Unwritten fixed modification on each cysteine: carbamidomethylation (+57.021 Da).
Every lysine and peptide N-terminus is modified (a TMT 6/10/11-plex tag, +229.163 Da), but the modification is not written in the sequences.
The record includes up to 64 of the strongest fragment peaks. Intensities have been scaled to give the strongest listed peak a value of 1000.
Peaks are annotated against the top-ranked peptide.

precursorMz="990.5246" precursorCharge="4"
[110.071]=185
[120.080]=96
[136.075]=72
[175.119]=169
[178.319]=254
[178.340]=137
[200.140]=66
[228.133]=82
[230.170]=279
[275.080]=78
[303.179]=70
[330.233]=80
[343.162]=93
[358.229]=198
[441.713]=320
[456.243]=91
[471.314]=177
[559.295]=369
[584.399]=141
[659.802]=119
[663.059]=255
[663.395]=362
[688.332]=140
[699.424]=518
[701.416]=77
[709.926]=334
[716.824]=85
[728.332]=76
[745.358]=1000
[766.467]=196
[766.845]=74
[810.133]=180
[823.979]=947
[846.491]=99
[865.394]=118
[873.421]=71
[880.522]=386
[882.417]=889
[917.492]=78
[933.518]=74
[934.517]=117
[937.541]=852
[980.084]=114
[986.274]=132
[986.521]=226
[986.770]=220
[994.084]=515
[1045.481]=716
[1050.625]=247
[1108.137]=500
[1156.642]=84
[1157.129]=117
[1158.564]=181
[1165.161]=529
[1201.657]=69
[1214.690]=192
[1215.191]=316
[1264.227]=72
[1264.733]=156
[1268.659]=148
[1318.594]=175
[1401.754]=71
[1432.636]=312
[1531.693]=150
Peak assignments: 175.12: y1; 303.18: y2; 559.30: y5; 688.33: y6; 745.36: y7; 882.42: y8; 441.71: y8^2; 1045.48: y9; 1158.56: y10; 1318.59: y11; 659.80: y11^2; 1432.64: y12; 716.82: y12^2; 1531.69: y13; 358.23: b1; 471.31: b2; 584.40: b3; 699.42: b4; 846.49: b5; 933.52: b6; 709.93: b8^2; 766.47: b9^2; 823.98: b10^2; 880.52: b11^2; 937.54: b12^2; 994.08: b13^2; 1050.63: b14^2; 1108.14: b15^2; 1165.16: b16^2; 1214.69: b17^2; 1264.23: b18^2; 728.33: y7-17; 865.39: y8-17; 701.42: b8-17^2; 1156.64: b16-17^2; 330.23: a1; 986.27: prec-17^4; 200.14: int IN-28; 228.13: int IN; 275.08: int NC; 343.16: int DIN; 456.24: int LDIN; 110.07: imm. H; 120.08: imm. F; 136.08: imm. Y; 230.17: whole tag; 986.52: prec-17^4+i; 986.77: prec-17^4+2i; 1215.19: b17^2+i; 1264.73: b18^2+i
Best match: QLLDFSQKLDINLLDNVVNCLYHGEGAQQR [99%]
Modifications: only the fixed ones
Precursor mass error: -2.1 ppm
Explained intensity: 87%
Backbone bonds with an ion: 26 of 29
From protein: Exportin-1 (XPO1, O14980)
Precursor neutral mass: 3958.069 Da

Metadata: Source organism: Homo sapiens. The sample: material: cultured cells. The digesting enzyme was trypsin. Instrument: Orbitrap Fusion Lumos, HCD.